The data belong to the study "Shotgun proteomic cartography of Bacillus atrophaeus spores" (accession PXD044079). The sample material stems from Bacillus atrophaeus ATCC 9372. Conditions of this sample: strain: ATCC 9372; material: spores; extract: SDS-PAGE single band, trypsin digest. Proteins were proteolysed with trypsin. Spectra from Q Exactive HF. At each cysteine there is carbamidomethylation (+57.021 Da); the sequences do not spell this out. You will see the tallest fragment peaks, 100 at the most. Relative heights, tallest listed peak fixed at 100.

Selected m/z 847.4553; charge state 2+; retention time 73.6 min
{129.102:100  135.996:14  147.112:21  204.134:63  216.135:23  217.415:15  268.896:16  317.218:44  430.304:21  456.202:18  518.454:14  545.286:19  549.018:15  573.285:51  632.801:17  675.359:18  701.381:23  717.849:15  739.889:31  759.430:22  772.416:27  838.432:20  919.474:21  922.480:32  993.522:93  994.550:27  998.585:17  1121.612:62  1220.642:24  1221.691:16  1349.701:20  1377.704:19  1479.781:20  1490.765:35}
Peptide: SKEEVKAYAEELLGK
Conf.: 99%
Calculated monoisotopic mass: 1692.8934 Da
Error: +1.6 ppm
Backbone bonds with an ion: 10 of 14
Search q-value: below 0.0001
From protein: Succinate--CoA ligase [ADP-forming] subunit beta (sucC, A0ABN3Z9V8)
Position in protein: 65-79
Species: Bacillus atrophaeus
Measured neutral mass: 1692.896 Da
Explained peaks: 147.112: y(1) +K, 204.134: y(2) +G, 317.218: y(3) +L, 430.304: y(4) +L, 759.430: y(7) +AEE, 922.480: y(8) +Y, 993.522: y(9) +A, 1121.612: y(10) +K, 675.359: y(12) 2+ +EV, 739.889: y(13) 2+ +E, 216.135: b(2) +SK, 573.285: b(5) +EEV, 701.381: b(6) +K, 772.416: b(7) +A, 632.801: b(11) 2+, 1377.704: b(12) +L, 1490.765: b(13) +L, 129.102: y(1)-H2O, 456.202: b(4)-H2O, 838.432: parent-H2O 2+